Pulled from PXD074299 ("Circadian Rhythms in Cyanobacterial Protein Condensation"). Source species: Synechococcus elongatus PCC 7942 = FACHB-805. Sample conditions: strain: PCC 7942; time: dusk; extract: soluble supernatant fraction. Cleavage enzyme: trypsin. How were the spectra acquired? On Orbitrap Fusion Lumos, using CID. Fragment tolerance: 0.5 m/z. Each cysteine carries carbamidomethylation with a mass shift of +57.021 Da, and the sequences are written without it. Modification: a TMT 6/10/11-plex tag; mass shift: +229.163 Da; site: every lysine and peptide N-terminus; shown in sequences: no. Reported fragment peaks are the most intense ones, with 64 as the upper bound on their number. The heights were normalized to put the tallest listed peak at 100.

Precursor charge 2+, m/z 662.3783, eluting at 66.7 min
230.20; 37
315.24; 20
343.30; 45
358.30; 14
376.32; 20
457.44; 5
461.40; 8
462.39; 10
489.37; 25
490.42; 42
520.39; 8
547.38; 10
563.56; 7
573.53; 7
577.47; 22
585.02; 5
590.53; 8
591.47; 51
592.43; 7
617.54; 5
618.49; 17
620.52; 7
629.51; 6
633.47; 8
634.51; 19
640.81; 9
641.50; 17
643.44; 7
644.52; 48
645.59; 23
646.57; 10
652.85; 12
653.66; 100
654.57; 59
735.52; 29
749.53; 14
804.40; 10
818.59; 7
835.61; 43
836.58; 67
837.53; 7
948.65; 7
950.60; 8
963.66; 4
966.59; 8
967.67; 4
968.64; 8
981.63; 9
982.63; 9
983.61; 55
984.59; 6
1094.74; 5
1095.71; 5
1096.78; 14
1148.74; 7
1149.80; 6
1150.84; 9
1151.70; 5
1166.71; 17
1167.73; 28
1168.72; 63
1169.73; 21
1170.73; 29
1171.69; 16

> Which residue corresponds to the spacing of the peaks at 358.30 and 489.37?
It works out to 131.07, which fits methionine (M) (residue mass 131.04).

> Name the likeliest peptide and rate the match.
#1 GAMPAFGSK: 90%

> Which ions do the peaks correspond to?
  358.30 b2
  376.32 y1
  461.40 a3
  489.37 b3
  520.39 y3
  629.51 a5
  653.66 precursor-H2O^2
  804.40 b6
  818.59 y6-NH3
  835.61 y6
  966.59 y7
  967.67 y7 iso1

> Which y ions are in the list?
y1, y3, y6 and y7.